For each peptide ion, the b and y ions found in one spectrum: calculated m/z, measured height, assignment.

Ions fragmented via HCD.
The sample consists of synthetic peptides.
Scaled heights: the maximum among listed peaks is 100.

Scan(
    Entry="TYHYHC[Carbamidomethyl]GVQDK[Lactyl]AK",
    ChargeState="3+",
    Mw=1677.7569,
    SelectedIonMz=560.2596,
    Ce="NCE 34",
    moz=[147.113, 218.150, 265.118, 283.124, 351.653, 402.177, 409.224, 418.266, 460.179, 533.293, 565.241, 661.352, 702.299, 760.420, 817.441, 919.352],
    I=[42, 36, 23, 5, 14, 47, 9, 54, 14, 68, 20, 100, 17, 25, 79, 8],
    assignment=["y1", "y2", "b2", "b4++", "b5++", "b3", "y7++", "y3", "b7++", "y4", "b4", "y5", "b5", "y6", "y7", "b7"]
)

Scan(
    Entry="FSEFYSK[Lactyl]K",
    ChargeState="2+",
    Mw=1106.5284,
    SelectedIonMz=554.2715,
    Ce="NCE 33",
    moz=[147.113, 235.108, 299.166, 347.229, 364.150, 372.700, 434.261, 511.219, 597.324, 744.393, 873.435, 960.467],
    I=[27, 39, 3, 58, 22, 2, 94, 3, 87, 94, 74, 100],
    assignment=["y1", "b2", "y4++", "y2", "b3", "y5++", "y3", "b4", "y4", "y5", "y6", "y7"]
)

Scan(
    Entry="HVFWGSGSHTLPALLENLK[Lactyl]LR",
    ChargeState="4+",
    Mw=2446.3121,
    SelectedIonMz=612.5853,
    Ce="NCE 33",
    moz=[175.119, 237.135, 244.663, 288.203, 301.205, 358.227, 384.203, 422.748, 479.290, 488.319, 498.228, 548.752, 570.282, 601.403, 605.294, 616.313, 627.304, 653.820, 689.339, 714.336, 715.446, 745.881, 771.357, 802.423, 844.489, 858.389, 866.944, 923.965, 939.526, 957.573, 980.507, 995.448, 1070.657, 1096.496, 1141.694, 1209.580, 1377.670, 1490.754],
    I=[15, 39, 1, 26, 2, 1, 7, 1, 1, 50, 6, 34, 3, 26, 51, 1, 1, 14, 100, 1, 72, 41, 1, 6, 65, 2, 4, 3, 1, 17, 1, 4, 1, 5, 1, 23, 2, 1],
    assignment=["y1", "b2", "y3++", "y2", "y4++", "y5++", "b3", "y6++", "y7++", "y3", "b9++", "b10++", "b4", "y4", "b11++", "b17+++", "b5", "b12++", "b13++", "b6", "y5", "b14++", "b7", "b15++", "y6", "b8", "b16++", "b17++", "y17++", "y7", "b18++", "b9", "y8", "b10", "y9", "b11", "b13", "b14"]
)

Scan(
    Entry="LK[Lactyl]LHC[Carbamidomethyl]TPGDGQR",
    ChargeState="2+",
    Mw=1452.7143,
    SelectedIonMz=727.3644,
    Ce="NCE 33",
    moz=[175.119, 314.207, 360.199, 427.292, 564.350, 629.300, 730.348, 1151.551],
    I=[26, 99, 100, 33, 24, 96, 58, 28],
    assignment=["y1", "b2", "y3", "b3", "b4", "y6", "y7", "b10"]
)

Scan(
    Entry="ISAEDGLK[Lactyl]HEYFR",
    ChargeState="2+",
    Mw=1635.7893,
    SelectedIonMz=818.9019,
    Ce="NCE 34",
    moz=[175.119, 201.123, 272.160, 322.187, 476.238, 485.251, 561.291, 573.251, 614.293, 686.336, 751.352, 951.468, 1121.574, 1236.601],
    I=[100, 22, 11, 14, 10, 23, 7, 97, 22, 33, 60, 29, 20, 15],
    assignment=["y1", "b2", "b3", "y2", "y6++", "y3", "y8++", "b6", "y4", "b7", "y5", "y6", "y8", "y9"]
)

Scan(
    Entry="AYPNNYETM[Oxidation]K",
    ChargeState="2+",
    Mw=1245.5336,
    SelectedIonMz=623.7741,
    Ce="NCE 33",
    moz=[147.113, 235.108, 294.148, 395.196, 458.197, 506.724, 524.238, 687.302, 801.345, 915.388, 1012.440],
    I=[52, 14, 13, 30, 9, 100, 8, 16, 19, 34, 58],
    assignment=["y1", "b2", "y2", "y3", "y7++", "y8++", "y4", "y5", "y6", "y7", "y8"]
)

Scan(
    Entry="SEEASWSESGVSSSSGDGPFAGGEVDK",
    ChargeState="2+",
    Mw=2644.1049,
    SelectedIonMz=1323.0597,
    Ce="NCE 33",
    moz=[217.082, 346.124, 547.272, 604.294, 675.331, 976.473, 1148.522, 1496.650],
    I=[30, 41, 48, 85, 36, 100, 40, 47],
    assignment=["b2", "b3", "y5", "y6", "y7", "y10", "y12", "y16"]
)

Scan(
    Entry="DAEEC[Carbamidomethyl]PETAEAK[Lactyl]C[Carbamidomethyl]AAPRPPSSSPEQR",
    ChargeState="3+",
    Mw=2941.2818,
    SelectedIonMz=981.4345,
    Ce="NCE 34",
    moz=[175.119, 187.071, 303.178, 316.114, 445.157, 619.318, 690.355, 984.474],
    I=[63, 100, 57, 94, 75, 60, 37, 56],
    assignment=["y1", "b2", "y2", "b3", "b4", "y11++", "y13++", "y9"]
)

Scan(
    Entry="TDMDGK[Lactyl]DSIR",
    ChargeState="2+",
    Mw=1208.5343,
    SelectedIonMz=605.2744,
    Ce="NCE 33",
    moz=[175.119, 217.082, 288.203, 348.122, 375.235, 463.149, 490.262, 497.237, 690.378, 747.400, 862.427, 993.467, 1108.494],
    I=[47, 70, 9, 4, 29, 4, 33, 4, 14, 96, 100, 68, 16],
    assignment=["y1", "b2", "y2", "b3", "y3", "b4", "y4", "y8++", "y5", "y6", "y7", "y8", "y9"]
)

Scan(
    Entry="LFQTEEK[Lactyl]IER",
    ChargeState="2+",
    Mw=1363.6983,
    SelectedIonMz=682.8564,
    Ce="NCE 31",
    moz=[175.119, 261.160, 304.162, 389.218, 417.246, 531.279, 552.780, 595.801, 617.362, 619.309, 746.404, 748.351, 875.447, 976.495, 1104.553, 1251.622],
    I=[100, 16, 16, 10, 9, 1, 7, 1, 10, 6, 25, 1, 20, 37, 29, 3],
    assignment=["y1", "b2", "y2", "b3", "y3", "b8++", "y8++", "b9++", "y4", "b5", "y5", "b6", "y6", "y7", "y8", "y9"]
)

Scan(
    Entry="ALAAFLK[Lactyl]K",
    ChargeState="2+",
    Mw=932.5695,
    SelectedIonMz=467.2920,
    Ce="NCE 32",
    moz=[147.113, 185.128, 256.166, 304.194, 327.203, 339.713, 347.229, 394.239, 431.773, 460.313, 474.271, 587.355, 607.381, 678.419, 749.456, 787.471, 862.540],
    I=[9, 92, 36, 5, 5, 1, 50, 1, 1, 29, 1, 1, 42, 43, 100, 1, 4],
    assignment=["y1", "b2", "b3", "y4++", "b4", "y5++", "y2", "b7++", "y7++", "y3", "b5", "b6", "y4", "y5", "y6", "b7", "y7"]
)

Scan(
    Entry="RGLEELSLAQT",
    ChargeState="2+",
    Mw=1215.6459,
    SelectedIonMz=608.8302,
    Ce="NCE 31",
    moz=[120.066, 248.124, 319.161, 349.695, 393.211, 432.245, 449.753, 456.257, 485.272, 519.277, 549.301, 585.299, 632.361, 698.383, 785.415, 890.447, 898.499, 969.536, 1060.552, 1097.595],
    I=[24, 29, 6, 2, 26, 3, 9, 13, 5, 1, 1, 33, 12, 25, 87, 1, 97, 100, 1, 9],
    assignment=["y1", "y2", "y3", "b6++", "b7++", "y4", "b8++", "b4", "b9++", "y5", "b10++", "b5", "y6", "b6", "b7", "y8", "b8", "b9", "y10", "b10"]
)

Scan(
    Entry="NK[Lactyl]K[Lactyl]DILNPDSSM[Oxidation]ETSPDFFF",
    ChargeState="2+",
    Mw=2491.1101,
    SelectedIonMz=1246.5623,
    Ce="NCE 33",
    moz=[166.086, 313.155, 315.166, 460.223, 515.282, 630.309, 672.303, 743.393, 759.335, 856.477, 970.520, 1503.700],
    I=[5, 19, 100, 5, 64, 90, 37, 56, 9, 26, 16, 6],
    assignment=["y1", "y2", "b2", "y3", "b3", "b4", "y5", "b5", "y6", "b6", "b7", "b12"]
)

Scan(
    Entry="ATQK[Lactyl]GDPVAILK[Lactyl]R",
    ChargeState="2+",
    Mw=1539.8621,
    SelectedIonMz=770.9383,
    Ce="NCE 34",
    moz=[173.092, 175.119, 301.151, 375.235, 488.319, 501.267, 558.288, 601.403, 672.440, 868.561, 983.588, 1040.610, 1240.726],
    I=[3, 15, 4, 6, 23, 6, 4, 8, 21, 100, 7, 50, 21],
    assignment=["b2", "y1", "b3", "y2", "y3", "b4", "b5", "y4", "y5", "y7", "y8", "y9", "y10"]
)